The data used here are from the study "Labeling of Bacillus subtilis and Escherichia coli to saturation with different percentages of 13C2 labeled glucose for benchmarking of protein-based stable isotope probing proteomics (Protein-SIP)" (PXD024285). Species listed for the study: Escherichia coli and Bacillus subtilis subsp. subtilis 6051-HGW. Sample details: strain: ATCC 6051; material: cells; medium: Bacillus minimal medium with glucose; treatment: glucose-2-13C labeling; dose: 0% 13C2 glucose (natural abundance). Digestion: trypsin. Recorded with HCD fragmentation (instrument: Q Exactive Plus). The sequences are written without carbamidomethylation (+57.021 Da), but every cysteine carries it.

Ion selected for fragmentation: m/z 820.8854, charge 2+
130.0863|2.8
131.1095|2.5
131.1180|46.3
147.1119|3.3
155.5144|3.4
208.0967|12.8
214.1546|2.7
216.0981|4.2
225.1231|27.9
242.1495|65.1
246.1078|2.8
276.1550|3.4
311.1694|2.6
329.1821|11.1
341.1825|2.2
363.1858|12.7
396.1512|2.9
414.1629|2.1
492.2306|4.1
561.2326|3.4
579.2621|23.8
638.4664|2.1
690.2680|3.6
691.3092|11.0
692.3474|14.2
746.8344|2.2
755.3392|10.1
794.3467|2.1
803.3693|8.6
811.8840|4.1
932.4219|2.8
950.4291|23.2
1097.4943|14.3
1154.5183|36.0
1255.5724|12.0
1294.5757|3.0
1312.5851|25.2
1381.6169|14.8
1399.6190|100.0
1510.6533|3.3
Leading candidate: LQSGTGFEELSESEK
Confidence in the match: firm
Mods: none; Elemental formula: C69H109N17O29; Calculated monoisotopic mass: 1639.7577 Da; Precursor error: -0.9 ppm; From protein: FMN-dependent NADH:quinone oxidoreductase 2 (azoR2, O32224); Residues: 63-77; Order taken from the database: L1-Q2
Identified fragments: y1 +K 147.1119 | y2 +E 276.1550 | y3 +S 363.1858 | y4 +E 492.2306 | y5 +S 579.2621 | y6 +L 692.3474 | y8 +EE 950.4291 | y9 +F 1097.4943 | y10 +G 1154.5183 | y11 +T 1255.5724 | y12 +G 1312.5851 | y13 +S 1399.6190 | b2 +LQ 242.1495 | b3 +S 329.1821 | y1-NH3 130.0863 | y8-H2O 932.4219 | y12-H2O 1294.5757 | y13-H2O 1381.6169 | y13-H2O^2+ 691.3092 | y14-NH3 1510.6533 | y14-H2O^2+ 755.3392 | b2-NH3 225.1231 | b3-H2O 311.1694 | a2 214.1546 | prec-H2O^2+ 811.8840 | internal QS 216.0981 | internal SGT 246.1078